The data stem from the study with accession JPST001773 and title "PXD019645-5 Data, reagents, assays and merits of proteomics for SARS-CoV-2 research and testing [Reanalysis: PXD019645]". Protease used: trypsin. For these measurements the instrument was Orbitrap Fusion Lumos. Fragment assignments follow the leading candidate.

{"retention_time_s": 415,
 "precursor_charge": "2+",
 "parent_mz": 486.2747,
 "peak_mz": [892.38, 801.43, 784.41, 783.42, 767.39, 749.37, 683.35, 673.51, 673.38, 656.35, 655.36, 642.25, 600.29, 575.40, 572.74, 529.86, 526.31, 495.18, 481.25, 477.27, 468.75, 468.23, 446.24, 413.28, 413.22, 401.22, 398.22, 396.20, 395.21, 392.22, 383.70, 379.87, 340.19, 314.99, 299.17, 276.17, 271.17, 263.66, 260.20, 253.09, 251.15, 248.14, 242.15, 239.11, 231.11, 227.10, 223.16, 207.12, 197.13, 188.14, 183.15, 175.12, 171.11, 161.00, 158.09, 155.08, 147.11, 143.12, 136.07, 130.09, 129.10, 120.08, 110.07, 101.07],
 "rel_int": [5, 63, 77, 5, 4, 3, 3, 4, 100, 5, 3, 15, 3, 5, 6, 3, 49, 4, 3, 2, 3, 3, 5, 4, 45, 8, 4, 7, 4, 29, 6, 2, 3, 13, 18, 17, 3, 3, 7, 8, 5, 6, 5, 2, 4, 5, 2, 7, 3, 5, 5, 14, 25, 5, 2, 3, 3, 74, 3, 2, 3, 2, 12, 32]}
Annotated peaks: 175.12: y1+, 276.17: y2+, 413.22: y3+, 526.31: y4+, 263.66: y4++, 673.38: y5+, 801.43: y6+, 401.22: y6++, 171.11: b2+, 299.17: b3+, 446.24: b4+, 158.09: y1-NH3+, 395.21: y3-H2O+, 396.20: y3-NH3+, 655.36: y5-H2O+, 656.35: y5-NH3+, 783.42: y6-H2O+, 784.41: y6-NH3+, 392.22: y6-H2O++, 143.12: a2+, 271.17: a3+, 477.27: precursor-H2O++, 223.16: internal LH-CO, 239.11: internal HT, 242.15: internal LQ, 251.15: internal LH, 398.22: internal FLH, 101.07: imm(Q), 110.07: imm(H), 120.08: imm(F)
What it could be:
- GLQFLHTR 99%
Calculated mass: 970.5348 Da; Explained intensity: 79%; Backbone bonds with an ion: 6 of 7; Precursor neutral mass: 970.535 Da